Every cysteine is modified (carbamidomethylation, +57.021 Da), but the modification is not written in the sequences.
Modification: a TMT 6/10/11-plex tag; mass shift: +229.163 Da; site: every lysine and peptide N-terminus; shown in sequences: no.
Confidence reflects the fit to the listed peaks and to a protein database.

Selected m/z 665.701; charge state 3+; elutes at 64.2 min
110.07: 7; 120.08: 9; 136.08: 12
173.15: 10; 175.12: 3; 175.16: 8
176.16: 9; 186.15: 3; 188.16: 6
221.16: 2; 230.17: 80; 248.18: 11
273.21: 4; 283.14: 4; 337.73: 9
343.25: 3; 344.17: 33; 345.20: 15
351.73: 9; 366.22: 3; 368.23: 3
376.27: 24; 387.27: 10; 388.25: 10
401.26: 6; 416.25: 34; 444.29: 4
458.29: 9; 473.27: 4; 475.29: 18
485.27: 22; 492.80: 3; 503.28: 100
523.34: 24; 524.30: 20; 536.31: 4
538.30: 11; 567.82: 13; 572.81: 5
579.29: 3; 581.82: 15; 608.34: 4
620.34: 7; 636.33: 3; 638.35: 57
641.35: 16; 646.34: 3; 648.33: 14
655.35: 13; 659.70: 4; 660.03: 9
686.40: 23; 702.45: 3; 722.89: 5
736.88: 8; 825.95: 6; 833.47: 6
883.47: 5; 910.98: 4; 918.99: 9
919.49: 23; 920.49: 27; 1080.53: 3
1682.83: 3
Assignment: DKVNCSFYFK - almost certain, 99%
Formula: C84[13C]12H146N17[15N]3O23S
Calculated mass: 1994.0904 Da
Share of listed intensity explained: 36%
Bonds covered: 9 of 9
Measured neutral mass: 1994.081 Da
Order not shown by the fragments: none
Peak labels: 230.17 (whole tag), 376.27 (y1+), 523.34 (y2+), 686.40 (y3+), 345.20 (b1+), 581.82 (b6++), 655.35 (b7++), 136.08 (immonium Y), 538.30 (b5++), 458.29 (b4++), 660.03 (precursor-NH3+++), 120.08 (immonium F), 351.73 (b2++), 736.88 (b8++), 833.47 (y4+), 825.95 (y9++), 401.26 (b3++), 572.81 (b6-H2O++), 659.70 (precursor-H2O+++), 646.34 (b7-H2O++), 702.45 (b2+), 1080.53 (y6+)

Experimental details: Species sampled: Mus musculus. Experimental condition: material: CD4+ T cell blasts; extract: streptavidin affinity purification; mixed: p110δ-AviTag vs control pull-down, unstimulated vs TCR-stimulated. The protease here was trypsin. Spectra from Q Exactive Plus, fragmentation method HCD.